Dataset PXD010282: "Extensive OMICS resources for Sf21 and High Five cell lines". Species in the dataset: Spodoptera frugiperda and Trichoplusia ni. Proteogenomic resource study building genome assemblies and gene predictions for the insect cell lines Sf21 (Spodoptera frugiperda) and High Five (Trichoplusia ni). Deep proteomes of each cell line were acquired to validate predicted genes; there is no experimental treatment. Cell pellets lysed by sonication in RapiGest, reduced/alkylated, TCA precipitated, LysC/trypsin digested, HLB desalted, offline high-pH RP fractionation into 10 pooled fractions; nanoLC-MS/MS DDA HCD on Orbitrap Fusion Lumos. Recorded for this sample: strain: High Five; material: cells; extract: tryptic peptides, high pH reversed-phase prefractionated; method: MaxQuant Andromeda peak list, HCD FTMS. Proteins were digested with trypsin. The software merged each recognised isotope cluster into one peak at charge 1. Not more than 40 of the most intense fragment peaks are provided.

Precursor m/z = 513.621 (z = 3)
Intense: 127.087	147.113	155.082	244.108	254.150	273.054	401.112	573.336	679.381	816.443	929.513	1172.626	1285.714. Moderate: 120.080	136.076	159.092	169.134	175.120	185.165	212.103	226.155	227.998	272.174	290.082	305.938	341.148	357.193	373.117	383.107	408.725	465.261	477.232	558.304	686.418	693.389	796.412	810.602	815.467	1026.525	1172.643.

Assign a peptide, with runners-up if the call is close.
GPVLGWLHAINAYK
Match probability: 0.99

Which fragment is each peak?
| m/z | ion |
|---|---|
| 147.11 | y1 |
| 679.38 | y6 |
| 816.44 | y7 |
| 408.73 | y7++ |
| 929.51 | y8 |
| 465.26 | y8++ |
| 558.30 | y9++ |
| 1172.63 | y10 |
| 1285.71 | y11 |
| 155.08 | b2 |
| 254.15 | b3 |
| 127.09 | a2 |
| 226.16 | a3 |
| 244.11 | int. GW |
| 357.19 | int. LGW |
| 136.08 | Imm-Y |
| 159.09 | Imm-W |